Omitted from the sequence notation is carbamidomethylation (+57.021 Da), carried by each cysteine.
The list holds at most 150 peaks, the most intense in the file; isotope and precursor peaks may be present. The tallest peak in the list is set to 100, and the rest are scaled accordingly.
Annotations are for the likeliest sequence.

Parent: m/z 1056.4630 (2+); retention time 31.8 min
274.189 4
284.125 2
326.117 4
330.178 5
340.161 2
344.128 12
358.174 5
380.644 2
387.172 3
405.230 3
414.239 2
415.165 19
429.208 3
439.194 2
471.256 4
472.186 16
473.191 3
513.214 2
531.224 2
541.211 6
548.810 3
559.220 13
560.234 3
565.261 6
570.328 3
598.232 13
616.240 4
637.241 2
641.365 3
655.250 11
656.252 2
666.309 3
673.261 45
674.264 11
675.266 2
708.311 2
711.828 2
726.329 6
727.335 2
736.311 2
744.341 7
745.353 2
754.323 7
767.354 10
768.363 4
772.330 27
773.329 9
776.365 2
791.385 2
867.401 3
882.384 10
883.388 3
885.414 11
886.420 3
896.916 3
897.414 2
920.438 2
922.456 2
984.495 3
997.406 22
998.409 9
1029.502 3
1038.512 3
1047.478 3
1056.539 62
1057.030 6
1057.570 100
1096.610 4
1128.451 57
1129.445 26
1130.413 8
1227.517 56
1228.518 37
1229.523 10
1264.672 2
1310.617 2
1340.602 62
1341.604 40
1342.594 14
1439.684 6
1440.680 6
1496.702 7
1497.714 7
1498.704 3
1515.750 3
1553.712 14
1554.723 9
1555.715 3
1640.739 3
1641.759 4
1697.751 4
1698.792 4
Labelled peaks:
- 274.189: y2
- 405.230: y3
- 565.261: y4
- 666.309: y5
- 767.354: y6
- 882.384: y7
- 997.406: y8
- 1128.451: y9
- 1227.517: y10
- 1340.602: y11
- 1439.684: y12
- 1496.702: y13
- 1553.712: y14
- 1640.739: y15
- 344.128: b3
- 415.165: b4
- 472.186: b5
- 559.220: b6
- 616.240: b7
- 673.261: b8
- 772.330: b9
- 885.414: b10
- 711.828: y12-NH3^2+
- 326.117: b3-H2O
- 541.211: b6-H2O
- 598.232: b7-H2O
- 655.250: b8-H2O
- 754.323: b9-H2O
- 867.401: b10-H2O
- 387.172: a4
- 531.224: a6
- 473.191: b5 isotope
- 656.252: b8-H2O isotope
- 674.264: b8 isotope
- 675.266: b8 2nd isotope
- 768.363: y6 isotope
- 773.329: b9 isotope
- 883.388: y7 isotope
- 886.420: b10 isotope
- 998.409: y8 isotope
- 1129.445: y9 isotope
- 1228.518: y10 isotope
- 1229.523: y10 2nd isotope
- 1341.604: y11 isotope
- 1440.680: y12 isotope
- 1497.714: y13 isotope
- 1554.723: y14 isotope
- 1555.715: y14 2nd isotope
Ranking: {"(pyro)-QTMAGSGGVIVMDDTTCMVR": 0.99}
Modifications: cyclisation to pyroglutamate on the N-terminus
Precursor error: -2.0 ppm
Intensity explained: 68%
Backbone bonds with an ion: 16 of 19
Source protein: NADH-quinone oxidoreductase subunit F (MXAN_1085, Q1DDC8)
Measured neutral mass: 2110.911 Da
Order not shown by the fragments: Q1-M3, V19-R20

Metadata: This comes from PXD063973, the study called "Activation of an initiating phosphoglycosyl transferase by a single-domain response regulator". Sampled organism(s): Myxococcus xanthus DK 1622. Conditions of this sample: strain: DK1622 background; material: cells. For digestion, trypsin was used. MS instrument: Orbitrap Exploris 480 | fragmentation: HCD.